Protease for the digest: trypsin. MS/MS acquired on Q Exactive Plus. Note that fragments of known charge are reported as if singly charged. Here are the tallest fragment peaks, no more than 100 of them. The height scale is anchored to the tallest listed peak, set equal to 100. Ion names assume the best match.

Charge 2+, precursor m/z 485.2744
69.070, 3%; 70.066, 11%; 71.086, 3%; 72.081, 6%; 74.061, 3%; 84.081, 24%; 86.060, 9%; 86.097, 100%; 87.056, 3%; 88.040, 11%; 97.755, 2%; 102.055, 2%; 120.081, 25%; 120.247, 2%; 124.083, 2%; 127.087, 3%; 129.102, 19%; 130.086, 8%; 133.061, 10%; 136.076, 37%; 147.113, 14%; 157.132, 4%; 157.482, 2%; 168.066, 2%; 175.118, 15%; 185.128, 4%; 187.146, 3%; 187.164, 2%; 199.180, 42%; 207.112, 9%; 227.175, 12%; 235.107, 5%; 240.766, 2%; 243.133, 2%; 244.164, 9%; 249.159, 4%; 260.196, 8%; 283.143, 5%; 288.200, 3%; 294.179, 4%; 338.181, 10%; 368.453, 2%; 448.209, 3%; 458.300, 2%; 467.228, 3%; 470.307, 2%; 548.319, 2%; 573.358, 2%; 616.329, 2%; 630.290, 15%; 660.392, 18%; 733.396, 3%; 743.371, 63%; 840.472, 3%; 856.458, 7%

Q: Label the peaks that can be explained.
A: 86.097 is imm(L/I); 102.055 is imm(E); 136.076 is imm(Y); 175.118 is y1; 199.180 is a2; 227.175 is b2; 338.181 is y2; 467.228 is y3; 630.290 is y4; 743.371 is y5; 856.458 is y6

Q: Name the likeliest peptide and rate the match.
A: IILYEYR
Match probability: 99%